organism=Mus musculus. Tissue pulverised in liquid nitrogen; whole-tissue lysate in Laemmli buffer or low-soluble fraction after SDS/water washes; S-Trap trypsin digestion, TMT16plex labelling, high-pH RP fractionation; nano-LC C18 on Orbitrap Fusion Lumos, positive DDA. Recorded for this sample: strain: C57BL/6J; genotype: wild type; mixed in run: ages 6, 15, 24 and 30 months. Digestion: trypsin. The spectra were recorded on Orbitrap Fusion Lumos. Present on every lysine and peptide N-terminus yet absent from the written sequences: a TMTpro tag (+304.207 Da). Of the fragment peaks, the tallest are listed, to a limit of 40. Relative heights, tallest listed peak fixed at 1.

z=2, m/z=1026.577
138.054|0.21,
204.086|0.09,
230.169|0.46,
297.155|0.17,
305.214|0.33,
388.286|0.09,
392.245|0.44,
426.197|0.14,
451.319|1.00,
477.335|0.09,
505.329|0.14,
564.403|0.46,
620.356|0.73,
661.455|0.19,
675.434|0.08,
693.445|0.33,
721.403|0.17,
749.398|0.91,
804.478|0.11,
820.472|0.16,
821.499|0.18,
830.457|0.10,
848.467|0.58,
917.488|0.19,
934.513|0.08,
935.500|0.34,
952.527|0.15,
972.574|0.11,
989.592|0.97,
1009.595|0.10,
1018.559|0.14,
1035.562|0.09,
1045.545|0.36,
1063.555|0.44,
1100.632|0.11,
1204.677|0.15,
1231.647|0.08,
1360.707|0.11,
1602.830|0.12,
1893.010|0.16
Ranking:
  SLDEVSQPAQELK - 0.99
Modifications: only the fixed ones; Explained intensity: 82%; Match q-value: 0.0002; Source protein: Collagen alpha-3(VI) chain (Col6a3, E9PWQ3); Species: Mus musculus; Precursor neutral mass: 2051.139 Da; Residues the ladder does not order: P8-A9
Annotation:
y1	451.319
y2	564.403
y3	693.445
y4	821.499
y6	989.592
y8	1204.677
b1	392.245
b2	505.329
b3	620.356
b4	749.398
b5	848.467
b6	935.500
b7	1063.555
b9	1231.647
y3-H2O	675.434
y4-NH3	804.478
y6-NH3	972.574
y7-NH3	1100.632
b5-H2O	830.457
b6-H2O	917.488
b7-H2O	1045.545
a2	477.335
a4	721.403
a5	820.472
a7	1035.562
int. QPA	297.155
int. PAQE	426.197
tag ion	305.214